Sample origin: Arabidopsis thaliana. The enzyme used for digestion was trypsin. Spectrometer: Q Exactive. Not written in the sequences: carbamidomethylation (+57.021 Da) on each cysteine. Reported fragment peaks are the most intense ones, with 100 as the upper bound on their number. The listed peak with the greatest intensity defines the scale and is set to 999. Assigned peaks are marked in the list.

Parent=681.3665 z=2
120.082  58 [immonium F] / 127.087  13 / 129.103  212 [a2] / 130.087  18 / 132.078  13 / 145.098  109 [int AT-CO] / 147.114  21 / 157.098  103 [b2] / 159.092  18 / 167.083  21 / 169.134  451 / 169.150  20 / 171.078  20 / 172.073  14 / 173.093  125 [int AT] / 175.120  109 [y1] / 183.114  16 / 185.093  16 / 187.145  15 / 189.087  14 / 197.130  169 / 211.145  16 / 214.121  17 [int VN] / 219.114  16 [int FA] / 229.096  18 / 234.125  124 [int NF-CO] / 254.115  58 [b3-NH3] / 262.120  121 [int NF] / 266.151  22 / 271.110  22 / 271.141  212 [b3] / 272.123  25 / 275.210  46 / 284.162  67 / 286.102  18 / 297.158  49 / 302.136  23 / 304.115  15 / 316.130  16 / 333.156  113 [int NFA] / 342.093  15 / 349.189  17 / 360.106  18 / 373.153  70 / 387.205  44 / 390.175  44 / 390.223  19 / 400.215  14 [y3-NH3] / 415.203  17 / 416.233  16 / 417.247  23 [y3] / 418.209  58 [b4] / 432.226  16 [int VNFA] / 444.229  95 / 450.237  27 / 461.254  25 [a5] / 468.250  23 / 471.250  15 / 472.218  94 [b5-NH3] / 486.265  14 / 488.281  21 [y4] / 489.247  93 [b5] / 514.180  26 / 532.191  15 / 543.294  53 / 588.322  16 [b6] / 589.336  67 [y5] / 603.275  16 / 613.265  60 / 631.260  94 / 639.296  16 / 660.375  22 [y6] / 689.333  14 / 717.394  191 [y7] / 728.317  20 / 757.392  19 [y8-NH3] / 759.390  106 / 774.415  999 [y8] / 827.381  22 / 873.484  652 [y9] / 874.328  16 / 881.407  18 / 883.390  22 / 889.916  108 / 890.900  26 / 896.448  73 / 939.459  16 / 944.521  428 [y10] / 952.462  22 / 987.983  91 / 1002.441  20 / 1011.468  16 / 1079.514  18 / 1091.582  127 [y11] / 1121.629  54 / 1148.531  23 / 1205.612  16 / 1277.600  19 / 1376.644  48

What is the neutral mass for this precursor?
1360.718 Da, the result of (m/z minus 1.00728) times 2.

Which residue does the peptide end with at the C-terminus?
Arginine (R).

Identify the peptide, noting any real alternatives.
GVNFAVGGATALER - 99%

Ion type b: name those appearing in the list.
b2, b3, b4, b5 and b6.

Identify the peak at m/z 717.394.
The signal at m/z 717.394 is annotated y7: the last 7 residues (GATALER), charge 1+.

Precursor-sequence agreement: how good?
The expected m/z is 681.3622, making the error +6.3 ppm.

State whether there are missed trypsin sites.
No missed sites.